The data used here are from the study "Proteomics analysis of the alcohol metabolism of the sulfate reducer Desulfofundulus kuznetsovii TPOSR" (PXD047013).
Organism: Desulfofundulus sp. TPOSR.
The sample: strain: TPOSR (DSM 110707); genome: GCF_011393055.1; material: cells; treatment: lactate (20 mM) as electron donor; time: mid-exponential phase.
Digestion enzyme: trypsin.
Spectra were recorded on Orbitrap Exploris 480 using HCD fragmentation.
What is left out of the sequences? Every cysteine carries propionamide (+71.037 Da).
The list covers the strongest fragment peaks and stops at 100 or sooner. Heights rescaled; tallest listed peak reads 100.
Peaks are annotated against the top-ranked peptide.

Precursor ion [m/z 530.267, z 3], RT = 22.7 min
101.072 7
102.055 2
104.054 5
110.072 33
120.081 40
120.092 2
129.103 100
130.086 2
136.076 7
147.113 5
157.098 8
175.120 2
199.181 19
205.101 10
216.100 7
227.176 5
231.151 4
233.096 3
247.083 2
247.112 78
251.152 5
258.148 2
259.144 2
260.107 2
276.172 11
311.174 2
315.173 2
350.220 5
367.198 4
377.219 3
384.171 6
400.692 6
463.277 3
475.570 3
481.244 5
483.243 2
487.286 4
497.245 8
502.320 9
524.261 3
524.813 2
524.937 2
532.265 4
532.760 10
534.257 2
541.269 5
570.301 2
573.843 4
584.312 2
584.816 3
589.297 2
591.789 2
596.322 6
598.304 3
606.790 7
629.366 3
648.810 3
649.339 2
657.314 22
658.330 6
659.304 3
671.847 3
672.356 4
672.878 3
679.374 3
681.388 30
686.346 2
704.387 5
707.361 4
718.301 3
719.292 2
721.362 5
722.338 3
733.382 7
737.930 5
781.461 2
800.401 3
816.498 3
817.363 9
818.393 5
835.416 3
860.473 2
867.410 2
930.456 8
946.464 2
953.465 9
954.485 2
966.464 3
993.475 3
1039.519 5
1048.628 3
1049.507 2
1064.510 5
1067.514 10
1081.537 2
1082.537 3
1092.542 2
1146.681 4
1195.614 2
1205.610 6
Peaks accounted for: 247.112: y2+ +PM | 384.171: y3+ +H | 497.245: y4+ +L | 596.322: y5+ +V | 733.382: y6+ +H | 367.198: y6++ | 953.465: y8+ +GY | 1081.537: y9+ +Q | 541.269: y9++ | 606.790: y10++ +M | 657.314: y11++ +T | 721.362: y12++ +K | 481.244: y12+++ | 276.172: b2+ +FK | 377.219: b3+ +T | 993.475: b8+ | 1092.542: b9+ +V | 1205.610: b10+ +L | 671.847: b11++ +H | 1064.510: y9-NH3+ | 532.760: y9-NH3++ | 648.810: y11-NH3++ | 259.144: b2-NH3+ | 524.261: precursor-H2O+++ | 205.101: internal TM-CO | 233.096: internal TM | 251.152: internal LH | 260.107: internal MQ | 350.220: internal HVL | 101.072: Imm-Q | 104.054: Imm-M | 110.072: Imm-H | 120.081: Imm-F | 136.076: Imm-Y | 1082.537: y9+ isotope
Assignment: FKTMQGYHVLHPM
Match probability: 0.99
Formula: C73H109N19O17S2
Explained intensity: 47%
Bonds covered: 10 of 12
Measured neutral mass: 1587.779 Da
Residues whose order the peaks leave open: G6-Y7, P12-M13